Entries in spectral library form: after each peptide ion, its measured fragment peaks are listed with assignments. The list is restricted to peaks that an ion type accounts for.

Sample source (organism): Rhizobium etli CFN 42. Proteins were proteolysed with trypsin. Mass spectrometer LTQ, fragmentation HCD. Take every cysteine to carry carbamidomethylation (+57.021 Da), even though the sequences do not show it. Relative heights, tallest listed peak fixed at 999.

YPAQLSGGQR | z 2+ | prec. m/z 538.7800
136.076 367 imm Y
141.103 90 internal-PA-CO
169.098 128 internal-PA
175.120 163 y1
200.104 61 internal-AQ
233.130 313 a2
261.125 282 b2
286.153 22 y2-NH3
297.157 265 internal-PAQ
332.163 126 b3
360.201 30 y3
364.198 73 y7-H2O(2+)
373.202 33 y7(2+)
408.722 21 y8(2+)
410.242 84 internal-PAQL
417.222 184 y4
432.226 24 a4
443.196 34 b4-NH3
448.735 145 y9-NH3(2+)
457.248 999 y9(2+)
460.221 113 b4
504.255 643 y5
529.774 84 parent-H2O(2+)
545.311 49 a5
573.306 46 b5
617.339 636 y6
727.390 32 y7-H2O
728.373 92 y7-NH3
745.398 620 y7
799.410 57 y8-NH3
816.436 973 y8
913.489 260 y9
ID confidence: 99%

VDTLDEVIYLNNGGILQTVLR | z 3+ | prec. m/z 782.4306
136.077 441 imm Y
175.120 505 y1
228.135 117 internal-GGI
288.204 156 y2
316.151 116 b3
344.145 116 internal-DEV
488.321 284 y4
616.380 497 y5
655.293 149 b6-H2O
673.307 229 b6
729.466 999 y6
772.376 226 b7
842.550 151 y7
885.463 195 b8
899.575 259 y8
956.596 474 y9
1070.639 173 y10
1167.654 169 y11-NH3
1184.678 204 y11
ID confidence: 99%

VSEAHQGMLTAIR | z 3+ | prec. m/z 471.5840
110.072 353 imm H
159.113 195 a2
175.120 999 y1
187.109 157 b2
359.240 155 y3
425.179 152 internal-SEAH
460.289 445 y4
513.782 358 y9(2+)
549.304 167 y10(2+)
573.374 239 y5
613.821 118 y11(2+)
648.828 134 y12-NH3(2+)
657.338 720 y12(2+)
761.438 638 y7
840.365 127 b8
889.497 774 y8
ID confidence: 99%